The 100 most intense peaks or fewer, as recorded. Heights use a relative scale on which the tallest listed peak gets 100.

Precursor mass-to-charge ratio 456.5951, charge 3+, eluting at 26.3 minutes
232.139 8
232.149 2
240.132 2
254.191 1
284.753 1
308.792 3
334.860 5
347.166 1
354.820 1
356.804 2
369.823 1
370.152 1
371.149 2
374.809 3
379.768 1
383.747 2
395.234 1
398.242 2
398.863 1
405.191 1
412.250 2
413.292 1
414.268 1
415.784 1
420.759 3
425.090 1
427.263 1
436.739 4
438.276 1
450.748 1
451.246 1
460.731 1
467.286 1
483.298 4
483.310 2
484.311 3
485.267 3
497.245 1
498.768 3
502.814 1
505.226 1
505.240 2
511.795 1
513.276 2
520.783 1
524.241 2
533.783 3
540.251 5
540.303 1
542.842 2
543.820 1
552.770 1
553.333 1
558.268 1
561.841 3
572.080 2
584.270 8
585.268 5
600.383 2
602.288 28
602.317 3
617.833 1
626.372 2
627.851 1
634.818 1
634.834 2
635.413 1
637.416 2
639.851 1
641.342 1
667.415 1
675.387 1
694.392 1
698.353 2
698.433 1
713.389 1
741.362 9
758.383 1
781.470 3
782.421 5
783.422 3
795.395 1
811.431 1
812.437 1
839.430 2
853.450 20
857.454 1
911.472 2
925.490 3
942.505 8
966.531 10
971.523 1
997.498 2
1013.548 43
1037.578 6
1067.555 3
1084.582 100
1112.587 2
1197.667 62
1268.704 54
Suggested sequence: VAIAAALRPTGDGR
Reliability: 99%
Molecular formula: C58H102N20O18 | Calculated mass: 1366.7681 Da | Bonds covered: 10 of 13 | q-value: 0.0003 | Residues whose order the peaks leave open: A6-L7, T10-G11, G13-R14
Fragment assignments: 232.139 -> y2 +GR | 347.166 -> y3 +D | 505.240 -> y5 +TG | 602.288 -> y6 +P | 758.383 -> y7 +R | 942.505 -> y9 +AL | 1013.548 -> y10 +A | 1084.582 -> y11 +A | 1197.667 -> y12 +I | 1268.704 -> y13 +A | 383.747 -> b8++ | 584.270 -> y6-H2O | 741.362 -> y7-NH3 | 853.450 -> y8-H2O | 925.490 -> y9-NH3 | 498.768 -> y10-NH3++ | 1067.555 -> y11-NH3 | 533.783 -> y11-H2O++ | 585.268 -> y6-H2O isotope

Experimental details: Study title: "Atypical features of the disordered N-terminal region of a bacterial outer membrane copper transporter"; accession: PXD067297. Sample origin: Caulobacter vibrioides NA1000. Sample conditions: strain: NA1000; medium: PYE. Enzyme used for proteolysis: trypsin. The mass spectrometer used for acquisition was timsTOF Pro.